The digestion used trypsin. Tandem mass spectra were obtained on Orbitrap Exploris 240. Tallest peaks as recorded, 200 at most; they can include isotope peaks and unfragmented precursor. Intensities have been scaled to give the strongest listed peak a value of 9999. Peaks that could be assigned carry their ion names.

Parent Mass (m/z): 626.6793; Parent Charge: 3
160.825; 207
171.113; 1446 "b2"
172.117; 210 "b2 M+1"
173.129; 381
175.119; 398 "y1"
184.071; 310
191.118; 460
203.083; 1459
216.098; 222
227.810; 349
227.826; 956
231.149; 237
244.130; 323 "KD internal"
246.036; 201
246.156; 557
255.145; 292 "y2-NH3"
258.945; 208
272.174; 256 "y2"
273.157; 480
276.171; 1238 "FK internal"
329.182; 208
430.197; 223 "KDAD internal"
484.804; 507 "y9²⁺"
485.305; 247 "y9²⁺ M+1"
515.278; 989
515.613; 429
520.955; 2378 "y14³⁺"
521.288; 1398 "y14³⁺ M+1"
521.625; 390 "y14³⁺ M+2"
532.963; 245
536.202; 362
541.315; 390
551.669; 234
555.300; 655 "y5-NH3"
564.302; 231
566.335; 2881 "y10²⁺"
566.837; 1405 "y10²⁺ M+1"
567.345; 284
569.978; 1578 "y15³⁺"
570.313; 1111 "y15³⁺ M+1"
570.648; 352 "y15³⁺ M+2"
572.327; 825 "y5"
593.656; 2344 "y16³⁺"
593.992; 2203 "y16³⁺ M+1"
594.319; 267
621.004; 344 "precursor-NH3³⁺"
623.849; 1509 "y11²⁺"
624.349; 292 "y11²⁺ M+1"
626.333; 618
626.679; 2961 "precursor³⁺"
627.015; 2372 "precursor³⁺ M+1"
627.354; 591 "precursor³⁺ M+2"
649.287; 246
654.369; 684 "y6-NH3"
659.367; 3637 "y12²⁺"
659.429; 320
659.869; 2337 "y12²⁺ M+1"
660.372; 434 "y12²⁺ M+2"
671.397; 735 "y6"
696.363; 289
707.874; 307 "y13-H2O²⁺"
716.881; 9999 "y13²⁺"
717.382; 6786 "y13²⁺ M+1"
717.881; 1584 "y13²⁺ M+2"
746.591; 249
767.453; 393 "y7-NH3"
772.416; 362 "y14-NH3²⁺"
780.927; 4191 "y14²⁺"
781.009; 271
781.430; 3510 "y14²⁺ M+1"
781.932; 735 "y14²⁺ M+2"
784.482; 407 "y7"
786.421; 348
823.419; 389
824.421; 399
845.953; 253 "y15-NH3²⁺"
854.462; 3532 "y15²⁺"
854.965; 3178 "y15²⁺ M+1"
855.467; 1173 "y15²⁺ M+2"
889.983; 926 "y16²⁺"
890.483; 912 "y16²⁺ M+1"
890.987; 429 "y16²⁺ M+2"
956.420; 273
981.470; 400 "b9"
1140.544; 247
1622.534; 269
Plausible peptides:
1. VAFKDADYALLVGSRPR | secure, 99%
Modified residues: none
Theoretical neutral mass: 1877.0159 Da
Bond coverage: 14 of 16
Order taken from the database: G13-R15